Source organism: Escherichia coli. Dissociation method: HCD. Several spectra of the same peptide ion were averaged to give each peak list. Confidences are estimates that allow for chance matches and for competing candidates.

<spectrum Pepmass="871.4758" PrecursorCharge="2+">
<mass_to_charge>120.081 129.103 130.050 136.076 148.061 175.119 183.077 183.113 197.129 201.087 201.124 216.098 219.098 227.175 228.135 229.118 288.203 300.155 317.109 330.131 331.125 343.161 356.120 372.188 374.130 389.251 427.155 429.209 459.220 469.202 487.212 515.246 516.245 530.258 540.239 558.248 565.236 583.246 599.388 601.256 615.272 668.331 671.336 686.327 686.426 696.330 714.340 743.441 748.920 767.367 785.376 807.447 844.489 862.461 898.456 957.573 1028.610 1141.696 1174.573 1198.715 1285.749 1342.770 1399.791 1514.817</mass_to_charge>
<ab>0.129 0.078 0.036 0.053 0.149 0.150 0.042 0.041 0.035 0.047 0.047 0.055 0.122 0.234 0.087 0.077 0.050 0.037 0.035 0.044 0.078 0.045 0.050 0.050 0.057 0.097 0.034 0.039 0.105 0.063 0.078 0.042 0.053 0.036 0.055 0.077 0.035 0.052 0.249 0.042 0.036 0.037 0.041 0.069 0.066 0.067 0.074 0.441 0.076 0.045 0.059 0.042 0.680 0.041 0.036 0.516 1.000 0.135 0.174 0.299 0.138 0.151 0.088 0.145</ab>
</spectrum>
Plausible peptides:
- AGVN[+0.9840]GGSGIALTGSPITLR	very strong, 99%
PTMs: deamidation on N4
Chemical formula: C74H128N22O26
Intensity explained: 65%
Cleavages seen: 16 of 18
From protein: Penicillin-binding protein activator LpoA (lpoA, P45464)
Protein positions: 487-505
Taxon: Escherichia coli
Order not fixed by the main ion series: A1-G2, P15-I16
Annotated peaks:
ion	m/z
y1	175.119
b3	228.135
y2	288.203
N[+0.9840]GGS internal	317.109
b4	343.161
y3	389.251
b8-H2O	583.246
y5	599.388
b8	601.256
y6	686.426
b9-H2O	696.330
b9	714.340
y7	743.441
b10-H2O	767.367
b10	785.376
y17²⁺	807.447
y8	844.489
b11	898.456
y9	957.573
y10	1028.610
y11	1141.696
y12	1198.715
y13	1285.749
y14	1342.770
y15	1399.791
y16	1514.817